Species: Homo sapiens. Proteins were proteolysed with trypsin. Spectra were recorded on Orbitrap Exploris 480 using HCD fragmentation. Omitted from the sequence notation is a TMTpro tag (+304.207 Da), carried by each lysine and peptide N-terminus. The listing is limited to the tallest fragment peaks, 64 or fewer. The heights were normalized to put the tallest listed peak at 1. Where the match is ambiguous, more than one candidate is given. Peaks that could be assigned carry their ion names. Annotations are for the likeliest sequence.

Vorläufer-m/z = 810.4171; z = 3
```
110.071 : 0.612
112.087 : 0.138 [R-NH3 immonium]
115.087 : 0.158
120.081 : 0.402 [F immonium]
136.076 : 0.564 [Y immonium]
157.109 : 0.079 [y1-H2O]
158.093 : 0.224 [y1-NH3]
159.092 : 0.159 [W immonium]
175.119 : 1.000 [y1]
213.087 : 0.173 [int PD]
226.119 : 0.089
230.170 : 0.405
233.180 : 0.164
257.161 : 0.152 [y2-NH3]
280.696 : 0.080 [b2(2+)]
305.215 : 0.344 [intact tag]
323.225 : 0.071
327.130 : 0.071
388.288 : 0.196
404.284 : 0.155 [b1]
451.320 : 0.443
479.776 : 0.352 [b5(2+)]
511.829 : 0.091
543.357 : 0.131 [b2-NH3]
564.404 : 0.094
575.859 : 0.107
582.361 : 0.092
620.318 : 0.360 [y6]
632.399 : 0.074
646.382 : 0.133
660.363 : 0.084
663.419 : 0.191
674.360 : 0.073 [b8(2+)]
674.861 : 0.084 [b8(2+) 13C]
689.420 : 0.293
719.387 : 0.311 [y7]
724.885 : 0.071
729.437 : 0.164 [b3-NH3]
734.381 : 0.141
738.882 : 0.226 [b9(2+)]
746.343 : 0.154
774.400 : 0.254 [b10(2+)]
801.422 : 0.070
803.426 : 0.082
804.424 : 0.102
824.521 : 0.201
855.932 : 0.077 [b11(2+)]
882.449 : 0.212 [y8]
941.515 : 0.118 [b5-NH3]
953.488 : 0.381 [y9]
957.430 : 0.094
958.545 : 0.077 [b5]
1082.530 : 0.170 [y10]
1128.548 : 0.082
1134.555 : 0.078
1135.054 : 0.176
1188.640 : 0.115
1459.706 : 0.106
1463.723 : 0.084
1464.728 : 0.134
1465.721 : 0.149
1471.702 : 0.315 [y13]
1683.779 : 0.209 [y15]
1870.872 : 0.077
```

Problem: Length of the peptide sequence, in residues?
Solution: The peptide is 18 residues long.

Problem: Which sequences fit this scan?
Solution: VRWPDFNQEAYVGGTMVR 0.99

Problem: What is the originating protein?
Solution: Polypeptide N-acetylgalactosaminyltransferase 2 (GALNT2, Q10471), residues 76 to 93.